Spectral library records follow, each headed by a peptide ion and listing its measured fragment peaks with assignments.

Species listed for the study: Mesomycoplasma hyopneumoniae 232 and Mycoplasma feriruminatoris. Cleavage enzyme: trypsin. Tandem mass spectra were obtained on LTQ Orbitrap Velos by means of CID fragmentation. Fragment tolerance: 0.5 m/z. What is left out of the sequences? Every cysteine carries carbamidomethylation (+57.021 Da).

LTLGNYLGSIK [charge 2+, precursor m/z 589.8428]
```
851.49, 1.00 y(8)
964.58, 0.76 y(9)
482.87, 0.49 y(9)^2
965.54, 0.33 y(9) iso1
852.50, 0.30 y(8) iso1
517.36, 0.19 y(5)
404.26, 0.16 y(4)
794.46, 0.15 y(7)
680.41, 0.15 y(6)
533.48, 0.12 y(10)^2
215.08, 0.10 b(2)
216.04, 0.10
310.19, 0.10 b(3)-H2O
1075.58, 0.09
525.15, 0.07
1076.61, 0.07
795.46, 0.06 y(7) iso1
329.18, 0.06 y(3)-H2O
187.12, 0.06 a(2)
1065.63, 0.06 y(10)
681.42, 0.05 y(6) iso1
518.36, 0.05 y(5) iso1
645.42, 0.05 b(6)-NH3
650.67, 0.05
474.05, 0.04
966.60, 0.04
347.22, 0.04 y(3)
758.43, 0.04 b(7)-NH3
824.44, 0.04
823.47, 0.03
1066.61, 0.03 y(10) iso1
894.56, 0.03
529.97, 0.03
699.69, 0.03
445.24, 0.03
197.10, 0.03 b(2)-H2O
558.58, 0.03
405.30, 0.03 y(4) iso1
464.27, 0.03
736.34, 0.03
```
Match probability: 99%

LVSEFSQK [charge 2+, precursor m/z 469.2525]
```
725.42, 1.00 y(6)
726.43, 0.28 y(6) iso1
185.17, 0.20 a(2)
213.12, 0.15 b(2)
402.05, 0.07
509.33, 0.06 y(4)
424.91, 0.05
602.59, 0.04
638.38, 0.04 y(5)
538.58, 0.03
403.94, 0.03 y(7)-H2O^2
824.46, 0.02 y(7)
707.45, 0.02 y(6)-H2O
362.31, 0.02
433.94, 0.02
629.54, 0.02
708.53, 0.02
442.60, 0.02
411.26, 0.02
363.44, 0.02
825.61, 0.01 y(7) iso1
806.54, 0.01
214.13, 0.01
300.21, 0.01
436.79, 0.01
427.70, 0.01
418.00, 0.01
639.42, 0.01 y(5) iso1
186.23, 0.01
576.41, 0.01
791.55, 0.01
```
Match probability: 99%

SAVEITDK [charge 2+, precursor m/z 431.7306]
```
704.42, 1.00 y(6)
367.29, 0.98
605.32, 0.57 y(5)
352.76, 0.45 y(6)^2
476.27, 0.21 y(4)
705.37, 0.19 y(6) iso1
159.02, 0.17 b(2)
343.13, 0.14
363.19, 0.12 y(3)
258.12, 0.10 b(3)
387.22, 0.09 b(4)
131.10, 0.09 a(2)
213.09, 0.09
606.29, 0.09 y(5) iso1
329.24, 0.07
229.13, 0.06
388.25, 0.06
630.36, 0.06
500.18, 0.06 b(5)
587.36, 0.05 y(5)-H2O
395.95, 0.05
733.49, 0.04
403.30, 0.04
368.22, 0.04
373.33, 0.04
342.07, 0.04
344.09, 0.04
631.45, 0.04
477.21, 0.04 y(4) iso1
400.39, 0.04
446.30, 0.04
404.27, 0.04
369.18, 0.04
386.42, 0.03
401.20, 0.03
262.11, 0.03 y(2)
402.32, 0.03
361.41, 0.03
405.17, 0.03
399.38, 0.03
```
Match probability: 99%